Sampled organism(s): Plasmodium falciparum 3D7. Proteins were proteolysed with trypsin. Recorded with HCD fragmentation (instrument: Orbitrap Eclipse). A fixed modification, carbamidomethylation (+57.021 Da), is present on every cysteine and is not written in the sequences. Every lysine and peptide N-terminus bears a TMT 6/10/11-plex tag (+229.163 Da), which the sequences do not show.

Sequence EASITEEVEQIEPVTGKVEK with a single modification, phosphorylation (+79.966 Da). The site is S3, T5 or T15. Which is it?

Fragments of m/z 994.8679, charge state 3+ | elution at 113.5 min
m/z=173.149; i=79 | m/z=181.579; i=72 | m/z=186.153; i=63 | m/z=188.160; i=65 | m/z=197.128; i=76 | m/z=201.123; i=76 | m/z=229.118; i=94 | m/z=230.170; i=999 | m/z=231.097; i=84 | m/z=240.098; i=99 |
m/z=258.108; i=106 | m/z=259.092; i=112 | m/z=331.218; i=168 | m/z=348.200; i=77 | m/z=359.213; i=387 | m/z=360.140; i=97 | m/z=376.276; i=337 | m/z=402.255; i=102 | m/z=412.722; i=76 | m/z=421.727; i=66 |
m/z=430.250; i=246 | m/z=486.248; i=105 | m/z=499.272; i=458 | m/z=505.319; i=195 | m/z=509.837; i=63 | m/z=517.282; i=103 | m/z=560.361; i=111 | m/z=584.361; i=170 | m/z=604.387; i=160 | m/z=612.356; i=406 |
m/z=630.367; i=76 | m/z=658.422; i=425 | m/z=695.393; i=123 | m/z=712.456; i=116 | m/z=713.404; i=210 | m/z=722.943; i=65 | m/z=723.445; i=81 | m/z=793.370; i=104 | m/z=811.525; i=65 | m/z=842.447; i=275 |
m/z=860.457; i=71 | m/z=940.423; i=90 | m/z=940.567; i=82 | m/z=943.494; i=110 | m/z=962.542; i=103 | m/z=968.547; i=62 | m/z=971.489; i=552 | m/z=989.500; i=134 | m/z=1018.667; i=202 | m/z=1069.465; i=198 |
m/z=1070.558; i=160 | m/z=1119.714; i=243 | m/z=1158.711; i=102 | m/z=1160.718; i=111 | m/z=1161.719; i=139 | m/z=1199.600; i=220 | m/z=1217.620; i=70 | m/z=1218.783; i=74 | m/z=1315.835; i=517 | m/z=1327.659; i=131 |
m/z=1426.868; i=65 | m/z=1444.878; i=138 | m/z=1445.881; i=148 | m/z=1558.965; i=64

The modification lies on T5, hence EASIT[+79.9663]EEVEQIEPVTGKVEK. T5 fits b3 at 517.282 and b4 at 630.367; the alternative, S3, fails to. The evidence from y8(2+) at 658.422, y6 at 1119.714 and y8 at 1315.835 fits T5 and not T15.

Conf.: 0.90
Competing matches: EAS[+79.9663]ITEEVEQIEPVTGKVEK 0.05
What each peak is for the first candidate:
m/z 230.170: intact tag
m/z 971.489: b7-H3PO4
m/z 1315.835: y8
m/z 499.272: b3-H2O
m/z 658.422: y8(2+)
m/z 612.356: b4-H2O
m/z 359.213: b1
m/z 376.276: y1
m/z 842.447: b6-H3PO4
m/z 430.250: b2
m/z 1119.714: y6
m/z 1199.600: b9-H3PO4
m/z 713.404: b5-H3PO4
m/z 1018.667: y5
m/z 1069.465: b7
m/z 505.319: y2
m/z 331.218: a1
m/z 604.387: y3
m/z 1070.558: b8-H3PO4
m/z 1445.881: y9 isotope
m/z 1444.878: y9
m/z 1327.659: b10-H3PO4
m/z 712.456: int(PVTGK)
m/z 259.092: int(EE)
m/z 560.361: y6(2+)
m/z 258.108: int(EQ)
m/z 793.370: b5-H2O
m/z 517.282: b3
m/z 402.255: a2
m/z 240.098: int(EQ-H2O)
m/z 229.118: int(EV)
m/z 940.423: b6
m/z 231.097: int(EE-CO)
m/z 723.445: y9(2+) isotope
m/z 197.128: int(PV)
m/z 201.123: int(SI)
m/z 630.367: b4
m/z 1218.783: y7
m/z 1426.868: y9-H2O
m/z 811.525: int(PVTGKV)
m/z 722.943: y9(2+)
m/z 509.837: y5(2+)